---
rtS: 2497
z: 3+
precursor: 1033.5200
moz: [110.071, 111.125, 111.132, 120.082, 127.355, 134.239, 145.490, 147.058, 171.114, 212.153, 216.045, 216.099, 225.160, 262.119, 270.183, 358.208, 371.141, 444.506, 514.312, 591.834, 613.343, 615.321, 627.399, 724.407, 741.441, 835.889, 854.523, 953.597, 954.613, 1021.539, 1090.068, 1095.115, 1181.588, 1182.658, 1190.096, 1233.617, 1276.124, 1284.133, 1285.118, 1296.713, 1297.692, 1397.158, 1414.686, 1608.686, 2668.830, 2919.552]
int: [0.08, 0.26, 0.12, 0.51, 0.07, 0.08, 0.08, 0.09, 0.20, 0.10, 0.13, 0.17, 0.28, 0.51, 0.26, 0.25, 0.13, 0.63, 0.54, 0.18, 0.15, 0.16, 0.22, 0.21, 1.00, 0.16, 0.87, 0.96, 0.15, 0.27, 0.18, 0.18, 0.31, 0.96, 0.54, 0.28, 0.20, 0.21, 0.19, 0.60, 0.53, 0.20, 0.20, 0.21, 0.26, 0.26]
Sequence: IGVFNTSGGSHSGQNSGTLNGGDVINLRPNK selected as M+1 85%
Molecular formula: C129H209N43O46 | Matched intensity: 66% | Cleavages seen: 13 of 30 | Observed mass: 3097.538 Da (M+1 peak) | Stretches of unproven order: I1-G2, F4-N5, G8-L19, G21-D23, P29-K31
Assigned peaks: y3 (358.208); y4 (514.312); y5 (627.399); y6 (741.441); y7 (854.523); y8 (953.597); y11 (1182.658); y11++ (591.834); y12 (1296.713); y24++ (1190.096); y25++ (1233.617); y26++ (1284.133); y28++ (1414.686); b2 (171.114); b3 (270.183); y6-NH3 (724.407); y24-NH3++ (1181.588); b6-NH3 (615.321); b18-H2O++ (835.889); int(NT) (216.099); int(FN) (262.119); imm(H) (110.071); imm(F) (120.082)

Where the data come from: The sample material stems from Homo sapiens. The proteins had been digested by trypsin. Frag. method: HCD.